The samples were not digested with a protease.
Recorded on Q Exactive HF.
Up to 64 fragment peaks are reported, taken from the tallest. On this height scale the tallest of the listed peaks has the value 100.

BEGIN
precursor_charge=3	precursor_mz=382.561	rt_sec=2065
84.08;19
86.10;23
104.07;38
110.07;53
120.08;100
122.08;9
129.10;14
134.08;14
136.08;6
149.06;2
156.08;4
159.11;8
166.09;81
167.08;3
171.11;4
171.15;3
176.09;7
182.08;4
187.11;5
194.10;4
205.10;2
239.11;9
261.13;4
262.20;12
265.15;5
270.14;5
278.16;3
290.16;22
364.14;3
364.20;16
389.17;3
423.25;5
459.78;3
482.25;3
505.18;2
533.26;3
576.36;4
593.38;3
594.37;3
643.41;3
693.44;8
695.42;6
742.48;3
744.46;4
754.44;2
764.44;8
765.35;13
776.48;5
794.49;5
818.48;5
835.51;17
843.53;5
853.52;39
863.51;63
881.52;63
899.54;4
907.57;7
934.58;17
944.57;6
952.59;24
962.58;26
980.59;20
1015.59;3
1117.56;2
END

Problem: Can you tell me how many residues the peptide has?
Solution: A total of 10 residues.

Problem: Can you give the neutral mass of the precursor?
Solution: With 1.00728 as the proton mass, (m/z − 1.00728) × 3 = 1144.661 Da.

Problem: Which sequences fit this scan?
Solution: HTKKVTSVVF
Match confidence: 99%
Lower-ranked matches: none

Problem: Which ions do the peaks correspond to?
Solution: 84.08 -> immonium K-NH3 | 110.07 -> immonium H | 120.08 -> immonium F | 159.11 -> int. SV-CO | 166.09 -> y1 | 187.11 -> int. SV | 239.11 -> b2 | 265.15 -> y2 | 576.36 -> b5-H2O | 594.37 -> b5 | 695.42 -> b6 | 764.44 -> b7-H2O | 853.52 -> a8 | 863.51 -> b8-H2O | 881.52 -> b8 | 952.59 -> a9 | 962.58 -> b9-H2O | 980.59 -> b9

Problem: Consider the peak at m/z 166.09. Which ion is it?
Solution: The ion at m/z 166.09 is y1, corresponding to the last residue (F), charge 1+.